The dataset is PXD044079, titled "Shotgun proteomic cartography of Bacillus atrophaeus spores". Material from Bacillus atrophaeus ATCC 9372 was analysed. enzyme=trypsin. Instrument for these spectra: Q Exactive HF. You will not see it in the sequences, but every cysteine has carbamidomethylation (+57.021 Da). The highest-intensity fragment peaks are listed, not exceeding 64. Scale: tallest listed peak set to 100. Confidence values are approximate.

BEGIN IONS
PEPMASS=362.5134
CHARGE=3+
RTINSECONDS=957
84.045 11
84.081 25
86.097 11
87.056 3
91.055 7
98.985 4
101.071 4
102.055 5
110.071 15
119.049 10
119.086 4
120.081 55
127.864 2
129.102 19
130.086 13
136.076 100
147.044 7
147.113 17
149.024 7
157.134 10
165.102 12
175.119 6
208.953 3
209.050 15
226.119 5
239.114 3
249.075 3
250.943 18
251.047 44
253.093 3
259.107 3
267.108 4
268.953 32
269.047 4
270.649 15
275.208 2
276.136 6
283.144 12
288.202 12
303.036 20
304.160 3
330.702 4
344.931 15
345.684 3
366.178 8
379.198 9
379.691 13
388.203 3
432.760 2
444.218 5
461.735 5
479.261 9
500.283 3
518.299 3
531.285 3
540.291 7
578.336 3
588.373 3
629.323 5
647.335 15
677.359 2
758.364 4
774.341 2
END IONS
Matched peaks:
84.045,imm E-H2O
84.081,imm K-NH3
87.056,imm N
101.071,imm Q
102.055,imm E
120.081,imm F
129.102,y1-H2O
130.086,y1-NH3
136.076,imm Y
147.113,y1
275.208,y2
283.144,a2
379.198,y6-H2O++
379.691,y6-NH3++
388.203,y6++
461.735,y7++
500.283,y4-H2O
518.299,y4
629.323,y5-H2O
647.335,y5
758.364,y6-NH3
Ranking:
1. YFQEENKK	confident
Calculated monoisotopic mass: 1084.5189 Da
Precursor mass error: -0.5 ppm
Bonds covered: 6 of 7
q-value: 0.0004
Protein match: Inosine-5'-monophosphate dehydrogenase (guaB, A0ABM5M3C1)
Species: Bacillus atrophaeus